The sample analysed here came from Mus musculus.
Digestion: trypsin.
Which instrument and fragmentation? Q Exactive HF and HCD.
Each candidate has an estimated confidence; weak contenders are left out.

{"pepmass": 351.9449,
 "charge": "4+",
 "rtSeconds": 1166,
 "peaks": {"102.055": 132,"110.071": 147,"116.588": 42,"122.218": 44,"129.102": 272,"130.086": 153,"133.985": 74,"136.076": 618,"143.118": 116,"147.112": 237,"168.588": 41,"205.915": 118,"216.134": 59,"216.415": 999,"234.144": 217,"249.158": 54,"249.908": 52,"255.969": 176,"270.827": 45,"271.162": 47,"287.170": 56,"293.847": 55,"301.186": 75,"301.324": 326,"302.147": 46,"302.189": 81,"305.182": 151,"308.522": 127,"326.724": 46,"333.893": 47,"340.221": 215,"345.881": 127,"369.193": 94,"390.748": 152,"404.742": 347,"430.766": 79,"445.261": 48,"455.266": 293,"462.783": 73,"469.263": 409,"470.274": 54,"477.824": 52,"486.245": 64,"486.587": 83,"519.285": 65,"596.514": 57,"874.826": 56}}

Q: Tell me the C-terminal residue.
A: K (lysine).

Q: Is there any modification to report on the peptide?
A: No modifications to list.

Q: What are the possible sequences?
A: LRRPVGEEYASK, probability 0.99

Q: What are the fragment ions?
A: 147.112 = y_1, 234.144 = y_2, 305.182 = y_3, 340.221 = b_6++, 404.742 = b_7++, 469.263 = b_8++, 129.102 = y_1-H2O, 130.086 = y_1-NH3, 216.134 = y_2-H2O, 287.170 = y_3-H2O, 102.055 = immonium E, 136.076 = immonium Y

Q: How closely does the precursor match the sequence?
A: Calculation gives m/z 351.9453, hence an error of -1.1 ppm.